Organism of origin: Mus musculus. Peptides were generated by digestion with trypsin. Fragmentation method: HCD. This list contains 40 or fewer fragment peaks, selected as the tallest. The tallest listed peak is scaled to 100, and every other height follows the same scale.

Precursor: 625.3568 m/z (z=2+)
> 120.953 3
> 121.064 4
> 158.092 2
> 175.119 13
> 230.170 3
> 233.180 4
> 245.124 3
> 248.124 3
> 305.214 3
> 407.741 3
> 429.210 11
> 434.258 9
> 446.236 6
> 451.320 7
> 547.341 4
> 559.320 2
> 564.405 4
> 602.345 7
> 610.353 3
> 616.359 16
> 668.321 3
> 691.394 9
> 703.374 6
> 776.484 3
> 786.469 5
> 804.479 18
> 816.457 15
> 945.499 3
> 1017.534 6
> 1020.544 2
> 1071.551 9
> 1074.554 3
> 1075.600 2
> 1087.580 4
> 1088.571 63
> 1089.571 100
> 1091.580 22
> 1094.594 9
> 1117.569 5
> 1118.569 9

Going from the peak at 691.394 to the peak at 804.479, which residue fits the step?
The residue mass of leucine or isoleucine (L/I) is 113.084, which matches the gap of 113.085.

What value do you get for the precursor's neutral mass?
1248.699 Da [(m/z − 1.00728) × 2].

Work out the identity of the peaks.
y_1-NH3 = 158.092, y_1 = 175.119, y_2-NH3 = 245.124, tag ion = 305.214, y_4-NH3 = 429.210, b_1 = 434.258, y_4 = 446.236, b_2 = 547.341, y_5 = 559.320, b_4 = 691.394, y_7 = 703.374, a_5 = 776.484, b_5-H2O = 786.469, b_5 = 804.479, y_8 = 816.457, b_8 = 1075.600

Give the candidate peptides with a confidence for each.
[TMTpro]-ELGSLPSSR [99%]

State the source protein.
Cullin-9 (Cul9, Q80TT8), residues 581 to 589.

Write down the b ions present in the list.
b1, b2, b4, b5 and b8.

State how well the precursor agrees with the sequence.
Expected m/z 625.3572; deviation -0.6 ppm.

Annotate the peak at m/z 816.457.
m/z: 816.457 | Ion: y_8 | Description: the last 8 residues (LGSLPSSR), charge 1+